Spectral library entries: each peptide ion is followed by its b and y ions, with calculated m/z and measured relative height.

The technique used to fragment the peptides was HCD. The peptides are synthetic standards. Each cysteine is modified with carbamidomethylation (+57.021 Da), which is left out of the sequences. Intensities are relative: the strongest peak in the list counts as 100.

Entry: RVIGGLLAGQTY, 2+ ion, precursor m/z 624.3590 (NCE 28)
182.081=100[y1] 256.177=4[b2] 283.129=79[y2] 355.240=12[b7(2+)]
369.261=8[b3] 390.758=26[b8(2+)] 419.269=12[b9(2+)] 483.298=10[b10(2+)]
483.304=10[b5] 533.822=46[b11(2+)] 596.388=36[b6] 709.472=80[b7]
780.509=82[b8] 837.531=41[b9] 965.589=99[b10] 1066.637=12[b11]

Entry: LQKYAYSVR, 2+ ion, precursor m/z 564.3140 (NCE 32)
175.119=10[y1] 242.150=34[b2] 274.187=2[y2] 361.219=8[y3]
370.245=2[b3] 379.695=1[y6(2+)] 443.743=28[y7(2+)] 507.772=4[y8(2+)]
524.283=19[y4] 533.308=8[b4] 595.320=51[y5] 604.345=2[b5]
758.383=100[y6] 767.409=1[b6] 886.478=90[y7] 1014.537=4[y8]

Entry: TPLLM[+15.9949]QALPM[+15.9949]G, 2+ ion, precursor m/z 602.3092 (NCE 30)
199.108=2[b2] 223.075=10[y2] 312.192=2[b3] 320.127=100[y3]
433.212=3[y4] 700.370=7[b6] 771.407=20[b7] 884.491=18[b8]

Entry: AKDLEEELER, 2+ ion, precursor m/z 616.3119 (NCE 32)
175.119=15[y1] 200.139=33[b2] 304.162=4[y2] 315.166=23[b3]
417.246=8[y3] 428.250=6[b4] 546.288=12[y4] 557.293=4[b5]
580.793=30[y9(2+)] 675.331=28[y5] 686.336=1[b6] 804.373=40[y6]
815.378=1[b7] 917.457=36[y7] 928.462=1[b8] 1032.484=100[y8]
1057.505=1[b9] 1160.579=1[y9]

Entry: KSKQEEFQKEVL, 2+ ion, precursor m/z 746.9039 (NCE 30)
132.102=4[y1] 216.134=7[b2] 231.170=6[y2] 344.229=7[b3]
360.213=2[y3] 472.288=3[b4] 488.308=10[y4] 503.254=2[b8(2+)]
567.301=19[b9(2+)] 601.330=5[b5] 616.366=3[y5] 631.822=81[b10(2+)]
639.340=4[y10(2+)] 681.357=100[b11(2+)] 682.856=5[y11(2+)] 730.373=7[b6]
763.435=3[y6] 877.441=8[b7] 892.477=1[y7] 1005.500=18[b8]
1021.520=2[y8] 1133.595=7[b9] 1149.579=2[y9] 1262.638=2[b10]
1277.674=1[y10] 1364.706=2[y11]